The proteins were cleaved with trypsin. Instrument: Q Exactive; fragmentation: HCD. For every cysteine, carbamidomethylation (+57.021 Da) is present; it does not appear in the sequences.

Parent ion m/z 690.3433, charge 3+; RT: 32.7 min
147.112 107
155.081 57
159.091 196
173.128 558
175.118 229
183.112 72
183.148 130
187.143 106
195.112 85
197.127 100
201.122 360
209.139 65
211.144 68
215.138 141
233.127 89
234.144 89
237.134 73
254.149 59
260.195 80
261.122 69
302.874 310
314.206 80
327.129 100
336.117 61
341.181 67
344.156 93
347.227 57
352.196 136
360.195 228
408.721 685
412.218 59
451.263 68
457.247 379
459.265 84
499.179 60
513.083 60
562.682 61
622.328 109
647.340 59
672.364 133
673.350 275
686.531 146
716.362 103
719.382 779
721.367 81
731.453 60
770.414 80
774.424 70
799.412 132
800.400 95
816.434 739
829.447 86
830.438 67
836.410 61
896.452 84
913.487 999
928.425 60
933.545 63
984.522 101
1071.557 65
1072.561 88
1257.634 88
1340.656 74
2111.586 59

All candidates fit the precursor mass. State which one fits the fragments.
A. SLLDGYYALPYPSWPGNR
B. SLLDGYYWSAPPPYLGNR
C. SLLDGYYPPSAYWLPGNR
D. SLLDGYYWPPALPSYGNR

B, namely SLLDGYYWSAPPPYLGNR. Count the b and y ions that match: 4 for A, 14 for B, 4 for C and 5 for D.

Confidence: 0.99
Annotation: 159.091 [W immonium] | 173.128 [a2] | 175.118 [y1] | 183.112 [b2-H2O] | 195.112 [int. PP] | 201.122 [b2] | 233.127 [int. PY-CO] | 261.122 [int. PY] | 314.206 [b3] | 336.117 [int. DGY] | 360.195 [y6^2+] | 408.721 [y7^2+] | 457.247 [y8^2+] | 459.265 [y4] | 499.179 [int. DGYY] | 622.328 [y5] | 719.382 [y6] | 799.412 [y7-NH3] | 816.434 [y7] | 896.452 [y8-NH3] | 913.487 [y8] | 984.522 [y9] | 1071.557 [y10] | 1257.634 [y11]